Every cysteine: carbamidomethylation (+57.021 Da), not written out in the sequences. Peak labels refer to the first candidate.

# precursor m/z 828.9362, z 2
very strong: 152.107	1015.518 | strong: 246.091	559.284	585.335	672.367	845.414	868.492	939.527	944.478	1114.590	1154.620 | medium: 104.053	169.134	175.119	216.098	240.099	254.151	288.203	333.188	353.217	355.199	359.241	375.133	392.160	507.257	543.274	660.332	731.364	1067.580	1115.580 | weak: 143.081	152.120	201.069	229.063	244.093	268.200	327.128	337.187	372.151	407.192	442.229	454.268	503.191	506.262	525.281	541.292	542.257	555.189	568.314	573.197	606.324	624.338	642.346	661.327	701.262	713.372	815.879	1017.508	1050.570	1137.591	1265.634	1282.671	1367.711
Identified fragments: [(175.12, "y1"), (333.19, "y3"), (559.28, "y5"), (660.33, "y6"), (731.36, "y7"), (845.41, "y8"), (944.48, "y9"), (1015.52, "y10"), (1114.59, "y11"), (1367.71, "y13"), (543.27, "b5"), (642.35, "b6"), (713.37, "b7"), (542.26, "y5-17"), (624.34, "b6-18"), (337.19, "int TGK[Crotonyl]-18"), (353.22, "int GK[Crotonyl]V"), (355.20, "int TGK[Crotonyl]"), (442.23, "int STGK[Crotonyl]"), (454.27, "int TGK[Crotonyl]V")]
Shortlist: {"TSTGK[Crotonyl]VAVNATPESAR": "90%"}
Formula: C69H117N21O26
Precursor error: +6.0 ppm
Bond coverage: 10 of 15
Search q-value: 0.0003
Taxon: Escherichia coli
Order taken from the database: T1-T3, G4-K5, P12-E13, S14-A15

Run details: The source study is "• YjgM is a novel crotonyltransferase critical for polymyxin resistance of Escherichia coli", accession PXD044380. Organism of origin: Escherichia coli. The study asks whether lysine crotonylation occurs in Escherichia coli and how the crotonyltransferase YjgM affects polymyxin resistance through crotonylation of PmrA. Crotonylated peptides were enriched from whole-cell protein digests and analysed by LC-MS/MS. Only one wild-type run is deposited here. Sample details: material: whole-cell protein; genotype: wild type; extract: crotonyl-lysine peptide enrichment. The digest was prepared with trypsin. Data were collected with HCD fragmentation on Q Exactive.